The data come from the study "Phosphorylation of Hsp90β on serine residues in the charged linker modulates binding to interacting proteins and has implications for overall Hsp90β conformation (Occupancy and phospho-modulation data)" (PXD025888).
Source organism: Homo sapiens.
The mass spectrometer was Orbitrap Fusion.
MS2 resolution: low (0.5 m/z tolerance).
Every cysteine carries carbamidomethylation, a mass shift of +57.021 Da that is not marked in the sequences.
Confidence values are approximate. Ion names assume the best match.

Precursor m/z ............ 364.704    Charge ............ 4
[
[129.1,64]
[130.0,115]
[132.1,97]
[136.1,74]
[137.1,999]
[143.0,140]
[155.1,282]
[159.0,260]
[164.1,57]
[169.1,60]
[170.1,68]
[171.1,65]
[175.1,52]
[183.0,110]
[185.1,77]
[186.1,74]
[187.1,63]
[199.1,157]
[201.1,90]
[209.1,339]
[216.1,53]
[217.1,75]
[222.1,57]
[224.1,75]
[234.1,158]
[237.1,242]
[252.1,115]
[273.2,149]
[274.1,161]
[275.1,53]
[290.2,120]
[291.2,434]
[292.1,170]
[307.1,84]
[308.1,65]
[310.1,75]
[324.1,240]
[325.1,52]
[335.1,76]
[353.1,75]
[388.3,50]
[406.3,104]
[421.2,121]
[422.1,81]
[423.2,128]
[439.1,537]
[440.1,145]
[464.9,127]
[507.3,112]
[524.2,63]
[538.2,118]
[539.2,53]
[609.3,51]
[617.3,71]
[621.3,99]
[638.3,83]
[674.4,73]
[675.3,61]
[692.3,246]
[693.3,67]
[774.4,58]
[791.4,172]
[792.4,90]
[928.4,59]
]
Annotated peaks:
  155.1 y1
  291.2 y2
  406.3 y3
  507.3 y4
  621.3 y5
  692.3 y6
  791.4 y7
  928.4 y8
  464.9 y8++
  137.1 y1-H2O
  273.2 y2-H2O
  674.4 y6-H2O
  774.4 y7-NH3
  209.1 b2-H2O
  324.1 b3-H2O
  199.1 a2
  159.0 imm W
  693.3 y6 isotope
  792.4 y7 isotope
Leading candidate: ILDWHVANTDK(+8)K(+8), probability 0.99
Modifications: a heavy SILAC label on K11 and a heavy SILAC label on K12; Molecular formula: C53[13C]12H102N14[15N]4O19; Calculated mass: 1454.7853 Da; Cleavages seen: 8 of 11; Protein: Transaldolase (TALDO1, P37837); Location: 193-204; Species: Homo sapiens; Measured neutral mass: 1454.787 Da; Stretches of unproven order: I1-W4